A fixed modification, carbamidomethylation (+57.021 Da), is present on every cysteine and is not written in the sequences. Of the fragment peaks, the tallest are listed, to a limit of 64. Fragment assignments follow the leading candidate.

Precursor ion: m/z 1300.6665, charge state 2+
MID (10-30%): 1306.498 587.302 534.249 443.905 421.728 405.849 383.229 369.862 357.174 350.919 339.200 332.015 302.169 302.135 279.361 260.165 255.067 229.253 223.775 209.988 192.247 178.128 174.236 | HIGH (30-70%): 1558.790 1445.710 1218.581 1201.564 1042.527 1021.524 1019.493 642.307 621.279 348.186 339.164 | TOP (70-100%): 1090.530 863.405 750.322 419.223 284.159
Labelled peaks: 348.186: y3 +SNK; 419.223: y4 +A; 534.249: y5 +D; 621.279: y6 +S; 750.322: y7 +E; 863.405: y8 +L; 1019.493: y9 +K[Formyl]; 1090.530: y10 +A; 1218.581: y11 +Q; 1445.710: y13 +NL; 1558.790: y14 +L; 302.169: b3 +TSL; 587.302: b6 +VEG; 1042.527: b10; 1201.564: y11-NH3; 284.159: b3-H2O; 383.229: b4-H2O; 339.164: internal-ENI-H2O; 357.174: internal-ENI
Best hit: TSLVEGVENILNLQAK[Formyl]LESDASNK
Match probability: 90%
PTMs: formylation on K16
Chemical formula: C110H186N30O42
Calculated mass: 2599.3341 Da
Precursor error: -6.0 ppm
Matched intensity: 67%
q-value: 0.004
Source protein: Ferritin (Fjoh_0690, A5FM49)
Location: 9-32
Organism: Flavobacterium johnsoniae
Measured neutral mass: 2599.318 Da

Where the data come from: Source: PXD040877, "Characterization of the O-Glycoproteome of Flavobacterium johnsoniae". Sample: Flavobacterium johnsoniae UW101. Peptides were generated by digestion with trypsin. Measured on Orbitrap Fusion Lumos.